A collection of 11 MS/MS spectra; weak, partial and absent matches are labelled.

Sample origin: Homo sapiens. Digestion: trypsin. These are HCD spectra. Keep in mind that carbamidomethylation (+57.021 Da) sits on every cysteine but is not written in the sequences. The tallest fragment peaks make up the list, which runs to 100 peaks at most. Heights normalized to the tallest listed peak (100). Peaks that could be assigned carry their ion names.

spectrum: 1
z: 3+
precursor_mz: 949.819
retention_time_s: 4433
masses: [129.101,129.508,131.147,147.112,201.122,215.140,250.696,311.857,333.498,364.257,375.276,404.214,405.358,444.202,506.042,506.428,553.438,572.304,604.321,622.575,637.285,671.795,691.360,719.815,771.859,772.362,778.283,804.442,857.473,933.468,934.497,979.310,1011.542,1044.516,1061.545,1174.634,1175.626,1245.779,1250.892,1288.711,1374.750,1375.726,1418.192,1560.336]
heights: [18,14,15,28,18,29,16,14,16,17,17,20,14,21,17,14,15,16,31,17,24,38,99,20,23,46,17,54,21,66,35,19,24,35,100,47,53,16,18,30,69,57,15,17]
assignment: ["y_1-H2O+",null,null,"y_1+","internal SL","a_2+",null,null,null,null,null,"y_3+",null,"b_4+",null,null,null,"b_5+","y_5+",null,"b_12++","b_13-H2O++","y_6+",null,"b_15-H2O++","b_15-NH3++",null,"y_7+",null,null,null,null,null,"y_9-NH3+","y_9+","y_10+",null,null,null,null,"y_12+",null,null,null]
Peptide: LESNKPAGDVDM[Oxidation]SLSLLQEISSLQEK
How sure: 90%
Other contenders: none
Molecular formula: C120H203N31O46S

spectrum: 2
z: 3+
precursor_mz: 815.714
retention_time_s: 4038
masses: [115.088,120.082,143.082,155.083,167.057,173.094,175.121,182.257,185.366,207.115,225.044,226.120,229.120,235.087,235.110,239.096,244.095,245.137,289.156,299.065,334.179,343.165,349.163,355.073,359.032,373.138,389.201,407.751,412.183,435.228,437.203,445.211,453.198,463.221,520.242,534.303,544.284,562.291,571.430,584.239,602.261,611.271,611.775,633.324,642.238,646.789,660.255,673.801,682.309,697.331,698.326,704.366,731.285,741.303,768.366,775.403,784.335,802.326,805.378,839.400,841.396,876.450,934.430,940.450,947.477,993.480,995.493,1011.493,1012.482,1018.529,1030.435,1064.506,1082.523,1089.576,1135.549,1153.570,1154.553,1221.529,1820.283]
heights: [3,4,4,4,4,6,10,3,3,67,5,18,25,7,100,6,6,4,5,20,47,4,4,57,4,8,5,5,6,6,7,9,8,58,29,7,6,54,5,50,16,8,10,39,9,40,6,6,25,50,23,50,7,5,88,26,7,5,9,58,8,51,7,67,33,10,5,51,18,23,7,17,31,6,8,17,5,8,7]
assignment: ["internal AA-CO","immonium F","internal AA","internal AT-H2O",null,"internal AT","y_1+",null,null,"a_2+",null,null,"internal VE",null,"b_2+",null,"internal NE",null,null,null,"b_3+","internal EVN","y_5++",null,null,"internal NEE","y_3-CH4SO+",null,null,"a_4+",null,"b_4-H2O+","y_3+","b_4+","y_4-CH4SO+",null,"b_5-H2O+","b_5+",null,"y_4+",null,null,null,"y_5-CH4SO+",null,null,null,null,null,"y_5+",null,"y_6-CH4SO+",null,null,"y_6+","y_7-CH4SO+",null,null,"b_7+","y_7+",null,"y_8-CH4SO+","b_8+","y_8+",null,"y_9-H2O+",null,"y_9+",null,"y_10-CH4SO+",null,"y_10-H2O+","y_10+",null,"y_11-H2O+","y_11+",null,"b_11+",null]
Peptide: SFVEVNEEGTEAAAATAAIMMM[Oxidation]R
How sure: 35%
Other contenders: SFVEVNEEGTEAAAATAAIMM[Oxidation]MR (prob. 35%); SFVEVNEEGTEAAAATAAIM[Oxidation]MMR (prob. 30%)
Positional isomers that this scan does not fully resolve.

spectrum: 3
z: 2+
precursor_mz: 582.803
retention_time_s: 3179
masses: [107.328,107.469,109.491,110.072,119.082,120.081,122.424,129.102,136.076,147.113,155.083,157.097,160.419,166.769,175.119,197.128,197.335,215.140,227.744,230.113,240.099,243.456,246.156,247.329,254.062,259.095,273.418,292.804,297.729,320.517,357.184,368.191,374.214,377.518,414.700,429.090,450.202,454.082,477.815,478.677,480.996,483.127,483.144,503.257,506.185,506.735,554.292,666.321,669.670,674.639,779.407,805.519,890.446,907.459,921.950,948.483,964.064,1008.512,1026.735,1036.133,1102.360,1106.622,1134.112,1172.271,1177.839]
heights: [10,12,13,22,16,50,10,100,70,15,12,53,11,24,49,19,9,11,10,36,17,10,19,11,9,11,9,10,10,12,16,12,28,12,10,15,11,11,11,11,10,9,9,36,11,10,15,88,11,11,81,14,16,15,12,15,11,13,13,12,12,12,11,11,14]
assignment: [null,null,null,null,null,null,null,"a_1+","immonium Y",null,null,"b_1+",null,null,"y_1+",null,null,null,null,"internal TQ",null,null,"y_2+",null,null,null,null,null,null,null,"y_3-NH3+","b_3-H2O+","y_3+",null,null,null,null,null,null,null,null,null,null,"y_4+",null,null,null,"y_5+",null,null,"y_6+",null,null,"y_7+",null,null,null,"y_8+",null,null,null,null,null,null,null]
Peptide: [Carbamyl]-LTQLYEQAR
How sure: 99%
Other contenders: none
Molecular formula: C50H81N15O17

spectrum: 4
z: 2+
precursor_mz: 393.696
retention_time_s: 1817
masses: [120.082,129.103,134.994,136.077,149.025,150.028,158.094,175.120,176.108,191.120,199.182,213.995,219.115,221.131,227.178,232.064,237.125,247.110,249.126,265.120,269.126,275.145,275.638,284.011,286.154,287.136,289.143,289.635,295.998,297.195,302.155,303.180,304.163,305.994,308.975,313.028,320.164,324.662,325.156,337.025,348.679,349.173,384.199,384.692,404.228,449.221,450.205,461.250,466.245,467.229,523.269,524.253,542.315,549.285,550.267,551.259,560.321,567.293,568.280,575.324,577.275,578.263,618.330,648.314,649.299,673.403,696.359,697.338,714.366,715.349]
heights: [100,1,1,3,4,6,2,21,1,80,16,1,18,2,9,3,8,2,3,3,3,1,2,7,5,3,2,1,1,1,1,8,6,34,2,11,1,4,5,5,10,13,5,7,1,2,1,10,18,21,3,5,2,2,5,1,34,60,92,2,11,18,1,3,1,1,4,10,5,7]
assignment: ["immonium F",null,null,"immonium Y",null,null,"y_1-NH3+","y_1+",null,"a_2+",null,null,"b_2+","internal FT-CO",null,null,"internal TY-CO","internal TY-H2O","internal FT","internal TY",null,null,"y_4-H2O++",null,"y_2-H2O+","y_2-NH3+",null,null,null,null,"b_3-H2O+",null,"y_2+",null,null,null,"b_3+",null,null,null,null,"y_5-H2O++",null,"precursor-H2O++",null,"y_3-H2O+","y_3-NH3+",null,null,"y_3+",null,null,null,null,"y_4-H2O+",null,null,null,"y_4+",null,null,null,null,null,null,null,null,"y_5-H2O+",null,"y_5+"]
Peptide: AFTYQ[Deamidated]R
How sure: 99%
Other contenders: none
Molecular formula: C36H51N9O11

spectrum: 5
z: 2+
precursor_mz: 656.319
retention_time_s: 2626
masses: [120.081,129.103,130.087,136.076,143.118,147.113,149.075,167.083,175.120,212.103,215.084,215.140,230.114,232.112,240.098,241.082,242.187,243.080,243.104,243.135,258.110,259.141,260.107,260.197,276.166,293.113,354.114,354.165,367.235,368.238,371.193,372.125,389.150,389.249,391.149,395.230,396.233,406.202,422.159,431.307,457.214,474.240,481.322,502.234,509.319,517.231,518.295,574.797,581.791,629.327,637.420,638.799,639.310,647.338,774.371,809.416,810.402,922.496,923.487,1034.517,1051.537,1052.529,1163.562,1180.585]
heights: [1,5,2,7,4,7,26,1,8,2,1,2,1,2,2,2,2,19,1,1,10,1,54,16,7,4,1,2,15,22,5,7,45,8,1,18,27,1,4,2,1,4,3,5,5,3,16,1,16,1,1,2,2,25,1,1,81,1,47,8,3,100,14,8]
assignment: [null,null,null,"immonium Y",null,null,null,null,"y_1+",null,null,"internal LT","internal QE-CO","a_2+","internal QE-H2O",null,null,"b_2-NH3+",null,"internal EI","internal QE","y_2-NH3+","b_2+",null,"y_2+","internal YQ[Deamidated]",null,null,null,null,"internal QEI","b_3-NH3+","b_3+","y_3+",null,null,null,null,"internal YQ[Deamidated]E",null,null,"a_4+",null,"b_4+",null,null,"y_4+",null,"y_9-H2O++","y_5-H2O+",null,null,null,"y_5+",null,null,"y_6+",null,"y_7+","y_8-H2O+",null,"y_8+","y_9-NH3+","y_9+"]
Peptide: MQEIYQ[Deamidated]ELTR
How sure: 99%
Other contenders: none
Molecular formula: C56H90N14O20S

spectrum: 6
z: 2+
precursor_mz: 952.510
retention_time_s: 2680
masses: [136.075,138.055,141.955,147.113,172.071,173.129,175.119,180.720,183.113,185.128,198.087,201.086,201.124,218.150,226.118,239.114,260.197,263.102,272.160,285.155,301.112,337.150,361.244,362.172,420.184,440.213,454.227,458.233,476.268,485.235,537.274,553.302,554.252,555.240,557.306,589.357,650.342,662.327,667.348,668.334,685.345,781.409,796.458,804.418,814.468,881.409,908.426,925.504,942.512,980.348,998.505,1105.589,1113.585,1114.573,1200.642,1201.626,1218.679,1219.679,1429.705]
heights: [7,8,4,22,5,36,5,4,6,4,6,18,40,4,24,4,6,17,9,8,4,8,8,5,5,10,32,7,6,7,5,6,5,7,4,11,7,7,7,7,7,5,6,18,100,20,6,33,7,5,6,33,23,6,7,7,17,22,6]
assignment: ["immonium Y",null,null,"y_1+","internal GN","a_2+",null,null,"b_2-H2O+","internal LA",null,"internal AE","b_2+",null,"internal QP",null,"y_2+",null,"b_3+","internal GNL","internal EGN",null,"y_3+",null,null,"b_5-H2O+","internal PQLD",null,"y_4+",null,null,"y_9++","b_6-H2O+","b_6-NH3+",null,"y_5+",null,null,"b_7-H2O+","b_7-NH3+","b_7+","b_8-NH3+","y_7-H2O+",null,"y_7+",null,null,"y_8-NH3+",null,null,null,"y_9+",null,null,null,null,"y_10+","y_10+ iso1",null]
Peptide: SLAEGNLLYQPQLDTLK isolated at M+1
How sure: 90%
Other contenders: none
Molecular formula: C85H139N21O28

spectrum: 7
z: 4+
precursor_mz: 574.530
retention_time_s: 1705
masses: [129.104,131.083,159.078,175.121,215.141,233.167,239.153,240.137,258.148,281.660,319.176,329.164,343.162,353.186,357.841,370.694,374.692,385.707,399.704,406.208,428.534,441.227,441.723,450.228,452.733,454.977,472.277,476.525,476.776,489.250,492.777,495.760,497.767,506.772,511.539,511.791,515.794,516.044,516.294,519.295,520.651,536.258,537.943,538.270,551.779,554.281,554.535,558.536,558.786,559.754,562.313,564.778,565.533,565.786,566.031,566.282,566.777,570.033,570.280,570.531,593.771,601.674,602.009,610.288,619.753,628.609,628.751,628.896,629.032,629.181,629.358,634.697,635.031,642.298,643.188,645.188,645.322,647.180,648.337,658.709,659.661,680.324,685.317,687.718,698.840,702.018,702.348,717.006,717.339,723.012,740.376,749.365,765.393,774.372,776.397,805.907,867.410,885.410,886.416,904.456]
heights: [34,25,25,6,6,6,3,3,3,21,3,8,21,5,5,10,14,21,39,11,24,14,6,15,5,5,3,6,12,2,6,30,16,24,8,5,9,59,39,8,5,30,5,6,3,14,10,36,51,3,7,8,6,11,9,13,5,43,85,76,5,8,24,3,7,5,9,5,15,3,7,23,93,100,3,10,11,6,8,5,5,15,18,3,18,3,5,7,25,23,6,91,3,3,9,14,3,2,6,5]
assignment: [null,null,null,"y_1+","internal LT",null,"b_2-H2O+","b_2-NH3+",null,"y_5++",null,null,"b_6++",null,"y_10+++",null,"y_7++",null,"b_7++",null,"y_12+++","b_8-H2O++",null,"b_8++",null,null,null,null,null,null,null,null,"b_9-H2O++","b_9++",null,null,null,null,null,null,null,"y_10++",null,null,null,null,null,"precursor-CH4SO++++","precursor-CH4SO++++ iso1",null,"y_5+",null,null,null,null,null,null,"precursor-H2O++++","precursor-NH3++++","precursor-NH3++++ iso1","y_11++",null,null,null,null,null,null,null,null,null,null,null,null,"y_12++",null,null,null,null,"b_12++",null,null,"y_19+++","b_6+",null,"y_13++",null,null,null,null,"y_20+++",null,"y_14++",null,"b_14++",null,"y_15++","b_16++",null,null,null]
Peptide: KQSGM[Oxidation]HLTLPDAHDADSGSRR
How sure: 99%
Other contenders: none
Molecular formula: C92H151N33O34S

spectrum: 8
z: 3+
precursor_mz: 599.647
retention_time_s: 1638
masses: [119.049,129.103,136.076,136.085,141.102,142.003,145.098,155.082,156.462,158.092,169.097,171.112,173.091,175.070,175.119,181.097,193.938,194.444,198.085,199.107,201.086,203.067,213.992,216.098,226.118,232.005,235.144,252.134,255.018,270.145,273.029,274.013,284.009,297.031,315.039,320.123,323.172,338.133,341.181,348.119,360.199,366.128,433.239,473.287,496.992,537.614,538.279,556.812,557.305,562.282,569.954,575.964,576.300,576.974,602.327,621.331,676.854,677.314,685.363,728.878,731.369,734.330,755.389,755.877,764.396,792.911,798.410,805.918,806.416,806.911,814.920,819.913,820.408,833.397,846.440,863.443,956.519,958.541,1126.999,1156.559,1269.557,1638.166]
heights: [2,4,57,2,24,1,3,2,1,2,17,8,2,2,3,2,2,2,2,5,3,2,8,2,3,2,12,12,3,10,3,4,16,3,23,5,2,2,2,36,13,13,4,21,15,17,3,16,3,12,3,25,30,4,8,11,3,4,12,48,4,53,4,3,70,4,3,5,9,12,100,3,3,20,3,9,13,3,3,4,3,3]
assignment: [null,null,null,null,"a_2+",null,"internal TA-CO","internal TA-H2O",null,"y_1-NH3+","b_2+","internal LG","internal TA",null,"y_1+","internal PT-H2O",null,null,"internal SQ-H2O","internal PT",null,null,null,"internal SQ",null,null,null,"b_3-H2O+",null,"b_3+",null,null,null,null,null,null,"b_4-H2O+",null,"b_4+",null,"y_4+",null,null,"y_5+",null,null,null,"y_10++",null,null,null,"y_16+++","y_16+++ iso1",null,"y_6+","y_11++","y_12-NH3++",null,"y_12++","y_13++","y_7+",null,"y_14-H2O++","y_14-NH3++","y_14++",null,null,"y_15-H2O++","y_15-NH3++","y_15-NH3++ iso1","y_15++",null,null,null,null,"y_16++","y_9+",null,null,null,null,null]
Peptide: APTASQERPKEELGAGR
How sure: 99%
Other contenders: none
Molecular formula: C74H125N25O27

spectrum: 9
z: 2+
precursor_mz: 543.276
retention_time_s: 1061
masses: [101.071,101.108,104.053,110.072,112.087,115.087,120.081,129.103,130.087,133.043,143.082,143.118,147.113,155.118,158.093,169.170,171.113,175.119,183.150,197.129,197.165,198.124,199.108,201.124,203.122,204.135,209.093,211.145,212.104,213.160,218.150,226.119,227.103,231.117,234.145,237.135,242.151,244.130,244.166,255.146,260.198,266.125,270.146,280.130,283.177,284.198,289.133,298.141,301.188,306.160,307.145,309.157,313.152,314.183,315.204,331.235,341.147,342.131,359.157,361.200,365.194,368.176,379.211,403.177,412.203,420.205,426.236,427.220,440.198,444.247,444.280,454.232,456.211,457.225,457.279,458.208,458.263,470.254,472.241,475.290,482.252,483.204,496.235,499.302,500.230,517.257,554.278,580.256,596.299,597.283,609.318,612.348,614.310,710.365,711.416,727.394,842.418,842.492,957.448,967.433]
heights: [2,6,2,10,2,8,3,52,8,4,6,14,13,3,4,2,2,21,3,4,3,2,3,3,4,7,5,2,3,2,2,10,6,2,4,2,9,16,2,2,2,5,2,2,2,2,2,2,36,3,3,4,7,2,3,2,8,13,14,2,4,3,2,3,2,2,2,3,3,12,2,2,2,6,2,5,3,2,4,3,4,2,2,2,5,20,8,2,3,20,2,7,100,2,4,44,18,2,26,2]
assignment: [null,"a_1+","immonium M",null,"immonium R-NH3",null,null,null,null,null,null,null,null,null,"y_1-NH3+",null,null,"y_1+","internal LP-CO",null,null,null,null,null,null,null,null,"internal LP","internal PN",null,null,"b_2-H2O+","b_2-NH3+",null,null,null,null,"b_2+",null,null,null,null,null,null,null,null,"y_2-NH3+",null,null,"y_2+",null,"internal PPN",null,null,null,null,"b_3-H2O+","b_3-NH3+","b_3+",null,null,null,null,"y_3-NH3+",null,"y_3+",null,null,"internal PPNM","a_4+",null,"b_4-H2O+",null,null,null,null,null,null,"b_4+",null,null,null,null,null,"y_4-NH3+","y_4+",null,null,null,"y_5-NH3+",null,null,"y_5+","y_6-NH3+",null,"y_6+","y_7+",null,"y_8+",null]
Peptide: KDDLPPNMR
How sure: 99%
Other contenders: none
Molecular formula: C45H76N14O15S

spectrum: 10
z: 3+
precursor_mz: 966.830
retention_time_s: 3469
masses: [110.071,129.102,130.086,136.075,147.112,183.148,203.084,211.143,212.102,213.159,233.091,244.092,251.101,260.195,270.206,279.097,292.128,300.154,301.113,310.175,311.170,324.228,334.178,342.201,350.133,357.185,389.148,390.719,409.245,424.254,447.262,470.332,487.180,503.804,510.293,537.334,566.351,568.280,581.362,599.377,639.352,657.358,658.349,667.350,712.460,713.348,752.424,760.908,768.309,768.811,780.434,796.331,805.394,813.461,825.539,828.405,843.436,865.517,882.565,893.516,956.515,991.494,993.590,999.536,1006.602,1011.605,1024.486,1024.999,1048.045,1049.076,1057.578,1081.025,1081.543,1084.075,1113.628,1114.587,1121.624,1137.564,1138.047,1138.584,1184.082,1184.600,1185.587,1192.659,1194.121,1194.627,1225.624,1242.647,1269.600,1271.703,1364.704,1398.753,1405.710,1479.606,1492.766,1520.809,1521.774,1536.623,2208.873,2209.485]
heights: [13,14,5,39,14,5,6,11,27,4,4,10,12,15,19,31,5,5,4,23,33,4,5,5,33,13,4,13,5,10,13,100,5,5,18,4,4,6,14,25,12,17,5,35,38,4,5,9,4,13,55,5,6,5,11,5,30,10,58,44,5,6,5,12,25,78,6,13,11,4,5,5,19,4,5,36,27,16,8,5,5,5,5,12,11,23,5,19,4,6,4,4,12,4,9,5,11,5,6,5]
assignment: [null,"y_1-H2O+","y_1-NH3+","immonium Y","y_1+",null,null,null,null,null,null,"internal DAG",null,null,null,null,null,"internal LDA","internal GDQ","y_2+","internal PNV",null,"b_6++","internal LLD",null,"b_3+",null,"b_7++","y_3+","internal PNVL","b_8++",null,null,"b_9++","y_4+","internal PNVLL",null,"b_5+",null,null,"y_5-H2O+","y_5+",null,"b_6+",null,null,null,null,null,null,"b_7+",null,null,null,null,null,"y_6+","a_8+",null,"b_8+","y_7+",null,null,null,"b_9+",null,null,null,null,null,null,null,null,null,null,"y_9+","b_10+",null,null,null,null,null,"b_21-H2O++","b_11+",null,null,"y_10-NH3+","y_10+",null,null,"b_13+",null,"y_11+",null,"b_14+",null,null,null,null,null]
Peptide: RAEPNVLLLDAGDQYQGTIWFTVYK isolated at M+1
How sure: 90%
Other contenders: none
Molecular formula: C134H201N33O39

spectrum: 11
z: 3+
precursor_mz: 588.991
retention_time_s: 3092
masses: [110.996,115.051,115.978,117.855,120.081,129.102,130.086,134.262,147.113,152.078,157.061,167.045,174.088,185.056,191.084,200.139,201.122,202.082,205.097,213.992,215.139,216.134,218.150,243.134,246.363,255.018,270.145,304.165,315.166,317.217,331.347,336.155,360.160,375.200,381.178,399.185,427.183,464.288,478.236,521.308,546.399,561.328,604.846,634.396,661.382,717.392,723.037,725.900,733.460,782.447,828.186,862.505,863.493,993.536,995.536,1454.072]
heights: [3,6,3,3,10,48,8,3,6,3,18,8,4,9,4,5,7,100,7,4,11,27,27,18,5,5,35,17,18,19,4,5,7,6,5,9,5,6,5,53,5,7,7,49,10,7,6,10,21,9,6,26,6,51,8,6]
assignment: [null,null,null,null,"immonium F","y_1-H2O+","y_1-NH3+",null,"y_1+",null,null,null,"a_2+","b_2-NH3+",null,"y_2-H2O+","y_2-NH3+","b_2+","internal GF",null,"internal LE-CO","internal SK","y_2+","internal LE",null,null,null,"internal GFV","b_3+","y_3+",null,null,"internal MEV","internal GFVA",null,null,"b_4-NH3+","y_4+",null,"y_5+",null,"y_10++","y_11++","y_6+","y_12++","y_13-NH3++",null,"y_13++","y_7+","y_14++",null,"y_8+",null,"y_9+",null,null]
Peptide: SNLEISKMEVLGFVAK
How sure: 99%
Other contenders: none
Molecular formula: C79H133N19O24S